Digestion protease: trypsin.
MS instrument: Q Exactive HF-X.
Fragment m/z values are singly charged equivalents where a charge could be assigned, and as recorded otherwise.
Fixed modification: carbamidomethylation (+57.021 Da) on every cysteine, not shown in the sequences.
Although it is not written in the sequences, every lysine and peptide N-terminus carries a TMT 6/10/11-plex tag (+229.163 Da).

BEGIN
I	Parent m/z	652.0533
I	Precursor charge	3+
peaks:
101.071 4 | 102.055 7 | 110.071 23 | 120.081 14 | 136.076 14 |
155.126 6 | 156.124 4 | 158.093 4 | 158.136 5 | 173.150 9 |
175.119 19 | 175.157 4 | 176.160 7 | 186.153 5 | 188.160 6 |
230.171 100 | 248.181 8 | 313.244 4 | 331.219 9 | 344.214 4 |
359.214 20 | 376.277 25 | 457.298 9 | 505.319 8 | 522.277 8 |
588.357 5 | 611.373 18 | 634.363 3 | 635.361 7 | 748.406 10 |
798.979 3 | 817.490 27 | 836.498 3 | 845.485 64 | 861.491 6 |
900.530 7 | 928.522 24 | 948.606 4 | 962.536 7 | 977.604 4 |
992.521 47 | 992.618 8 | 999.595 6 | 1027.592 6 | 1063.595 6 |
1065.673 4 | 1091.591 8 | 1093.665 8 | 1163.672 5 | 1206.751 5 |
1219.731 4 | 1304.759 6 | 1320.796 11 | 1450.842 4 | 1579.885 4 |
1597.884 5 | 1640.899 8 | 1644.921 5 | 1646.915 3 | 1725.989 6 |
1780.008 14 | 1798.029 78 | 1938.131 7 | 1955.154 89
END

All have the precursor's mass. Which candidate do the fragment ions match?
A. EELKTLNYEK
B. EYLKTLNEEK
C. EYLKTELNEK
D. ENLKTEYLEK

EYLKTLNEEK, choice B.

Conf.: very high, 99%
Annotated peaks:
376.277 → y1
505.319 → y2
634.363 → y3
748.406 → y4
861.491 → y5
962.536 → y6
359.214 → b1
522.277 → b2
635.361 → b3
992.618 → b4
1093.665 → b5
1206.751 → b6
1320.796 → b7
331.219 → a1
1065.673 → a5
102.055 → imm E
136.076 → imm Y
230.171 → cleaved tag